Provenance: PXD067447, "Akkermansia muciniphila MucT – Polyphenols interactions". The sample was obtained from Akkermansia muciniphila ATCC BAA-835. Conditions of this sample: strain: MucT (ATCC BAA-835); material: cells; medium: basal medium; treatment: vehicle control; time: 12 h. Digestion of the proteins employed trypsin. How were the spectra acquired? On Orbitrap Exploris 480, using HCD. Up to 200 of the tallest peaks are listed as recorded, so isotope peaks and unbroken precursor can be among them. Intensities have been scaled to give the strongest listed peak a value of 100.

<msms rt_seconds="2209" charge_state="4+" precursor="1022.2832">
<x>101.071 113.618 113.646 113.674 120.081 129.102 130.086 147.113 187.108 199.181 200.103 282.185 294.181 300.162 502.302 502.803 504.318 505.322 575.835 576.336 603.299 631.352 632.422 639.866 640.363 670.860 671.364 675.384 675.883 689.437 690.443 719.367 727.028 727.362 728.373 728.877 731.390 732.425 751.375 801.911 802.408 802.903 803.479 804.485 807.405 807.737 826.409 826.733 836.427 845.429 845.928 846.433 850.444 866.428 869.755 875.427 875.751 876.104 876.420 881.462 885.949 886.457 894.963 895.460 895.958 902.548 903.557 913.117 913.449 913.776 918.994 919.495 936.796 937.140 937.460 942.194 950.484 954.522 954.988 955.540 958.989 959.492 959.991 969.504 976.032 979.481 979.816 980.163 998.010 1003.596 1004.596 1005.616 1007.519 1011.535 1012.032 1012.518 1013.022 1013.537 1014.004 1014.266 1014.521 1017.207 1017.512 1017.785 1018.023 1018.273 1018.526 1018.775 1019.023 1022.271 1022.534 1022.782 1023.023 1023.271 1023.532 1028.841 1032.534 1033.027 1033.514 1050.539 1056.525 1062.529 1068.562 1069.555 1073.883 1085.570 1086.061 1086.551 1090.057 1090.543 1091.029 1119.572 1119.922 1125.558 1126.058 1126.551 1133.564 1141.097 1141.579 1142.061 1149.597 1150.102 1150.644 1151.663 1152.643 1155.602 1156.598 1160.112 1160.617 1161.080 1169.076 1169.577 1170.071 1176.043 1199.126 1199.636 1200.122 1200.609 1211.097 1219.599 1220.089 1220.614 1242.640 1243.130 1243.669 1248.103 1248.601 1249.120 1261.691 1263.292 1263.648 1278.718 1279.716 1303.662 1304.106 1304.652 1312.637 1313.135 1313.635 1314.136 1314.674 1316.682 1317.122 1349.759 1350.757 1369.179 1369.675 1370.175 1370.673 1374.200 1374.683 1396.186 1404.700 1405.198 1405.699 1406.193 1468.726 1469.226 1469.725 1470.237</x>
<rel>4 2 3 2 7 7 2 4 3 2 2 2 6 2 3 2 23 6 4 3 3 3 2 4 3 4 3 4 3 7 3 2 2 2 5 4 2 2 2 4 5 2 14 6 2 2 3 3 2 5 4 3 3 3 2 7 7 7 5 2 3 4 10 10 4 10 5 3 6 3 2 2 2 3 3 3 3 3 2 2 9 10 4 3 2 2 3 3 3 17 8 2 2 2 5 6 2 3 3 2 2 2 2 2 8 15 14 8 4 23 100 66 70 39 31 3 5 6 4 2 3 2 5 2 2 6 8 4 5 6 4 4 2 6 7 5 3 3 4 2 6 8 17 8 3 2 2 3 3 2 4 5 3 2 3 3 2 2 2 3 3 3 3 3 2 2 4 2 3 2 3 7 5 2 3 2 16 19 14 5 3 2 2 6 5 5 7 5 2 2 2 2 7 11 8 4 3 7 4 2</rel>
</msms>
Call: VSLSTDKHTVSGKDFSVQFDASTGELAQFTVNGKPLFK
Assignment confidence: near certain, 99%
Molecular formula: C183H285N47O59; Precursor mass error: +7.1 ppm; Explained intensity: 51%; Backbone bonds with an ion: 30 of 37; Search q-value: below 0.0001; From protein: beta-galactosidase (Amuc_0824, B2UQC2); Position in protein: 795-832; Organism: Akkermansia muciniphila; Measured neutral mass: 4085.104 Da
Interpreted peaks: 147.113 y1, 294.181 y2, 504.318 y4, 632.422 y5, 689.437 y6, 803.479 y7, 902.548 y8, 1003.596 y9, 502.302 y9++, 575.835 y10++, 1278.718 y11, 639.866 y11++, 1349.759 y12, 675.384 y12++, 918.994 y17++, 954.522 y18++, 1012.032 y19++, 1085.570 y20++, 1149.597 y21++, 1199.126 y22++, 1242.640 y23++, 187.108 b2, 603.299 b6, 731.390 b7, 969.504 b9, 1068.562 b10, 1155.602 b11, 670.860 b13++, 728.373 b14++, 801.911 b15++, 845.429 b16++, 894.963 b17++, 958.989 b18++, 1032.534 b19++, 727.028 b20+++, 1125.558 b21++, 1169.076 b22++, 1219.599 b23++, 1248.103 b24++, 1312.637 b25++, 875.427 b25+++, 1369.179 b26++, 913.117 b26+++, 1404.700 b27++, 936.796 b27+++, 1468.726 b28++, 979.481 b28+++, 129.102 y1-H2O, 130.086 y1-NH3, 1261.691 y11-NH3, 631.352 y11-NH3++, 1141.097 y21-NH3++, 282.185 b3-H2O, 850.444 b8-H2O, 719.367 b14-H2O++, 836.427 b16-H2O++, 885.949 b17-H2O++, 886.457 b17-NH3++, 950.484 b18-NH3++, 1211.097 b23-NH3++, 1304.106 b25-NH3++, 1396.186 b27-NH3++, 1017.785 p-H2O++++, 1018.023 p-NH3++++, 200.103 int(AQ), 101.071 imm Q, 120.081 imm F, 502.803 y9++ 13C, 505.322 y4 13C, 576.336 y10++ 13C, 640.363 y11++ 13C, 671.364 b13++ 13C, 675.883 y12++ 13C, 690.443 y6 13C, 727.362 b20+++ 13C, 728.877 b14++ 13C, 802.408 b15++ 13C, 802.903 b15++ 13C2, 804.485 y7 13C, 845.928 b16++ 13C, 846.433 b16++ 13C2, 895.460 b17++ 13C, 895.958 b17++ 13C2, 903.557 y8 13C, 913.449 b26+++ 13C, 913.776 b26+++ 13C2, 919.495 y17++ 13C, 959.492 b18++ 13C, 959.991 b18++ 13C2, 979.816 b28+++ 13C, 1004.596 y9 13C, 1018.273 p-NH3++++ 13C, 1018.526 p-NH3++++ 13C2, 1018.775 p-NH3++++ 13C3, 1126.058 b21++ 13C, 1126.551 b21++ 13C2, 1150.102 y21++ 13C, 1156.598 b11 13C, 1169.577 b22++ 13C, 1170.071 b22++ 13C2, 1199.636 y22++ 13C, 1248.601 b24++ 13C, 1279.716 y11 13C, 1313.135 b25++ 13C, 1313.635 b25++ 13C2, 1314.136 b25++ 13C3, 1350.757 y12 13C, 1369.675 b26++ 13C, 1370.175 b26++ 13C2, 1370.673 b26++ 13C3, 1405.198 b27++ 13C, 1405.699 b27++ 13C2, 1406.193 b27++ 13C3, 1469.226 b28++ 13C, 1469.725 b28++ 13C2, 1470.237 b28++ 13C3